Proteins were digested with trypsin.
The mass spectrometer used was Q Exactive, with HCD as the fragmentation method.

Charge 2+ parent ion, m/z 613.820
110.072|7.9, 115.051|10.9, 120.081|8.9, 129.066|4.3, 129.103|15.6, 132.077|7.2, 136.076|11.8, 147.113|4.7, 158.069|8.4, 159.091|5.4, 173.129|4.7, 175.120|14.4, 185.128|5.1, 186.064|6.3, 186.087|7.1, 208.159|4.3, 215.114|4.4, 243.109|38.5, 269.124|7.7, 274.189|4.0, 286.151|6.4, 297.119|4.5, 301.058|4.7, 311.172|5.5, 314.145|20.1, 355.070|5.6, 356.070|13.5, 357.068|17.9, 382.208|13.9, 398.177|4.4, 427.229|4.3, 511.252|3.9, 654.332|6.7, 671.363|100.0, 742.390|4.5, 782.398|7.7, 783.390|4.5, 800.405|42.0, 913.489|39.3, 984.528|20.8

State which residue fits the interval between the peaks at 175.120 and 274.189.
A gap of 99.069 fits valine (V), residue mass 99.068.

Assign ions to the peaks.
y1 175.120
y2 274.189
y5 671.363
y6 800.405
y7 913.489
y8 984.528
b2 115.051
b3 243.109
b4 314.145
b5 427.229
y5-NH3 654.332
y6-H2O 782.398
b4-NH3 297.119
a3 215.114
a4 286.151
int AL 185.128
int GQ 186.087
imm W 159.091

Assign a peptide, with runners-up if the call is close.
GGQALEPWNVR, probability 99%

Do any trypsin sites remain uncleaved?
None.

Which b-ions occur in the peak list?
b2, b3, b4 and b5.

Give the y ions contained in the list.
y1, y2, y5, y6, y7 and y8.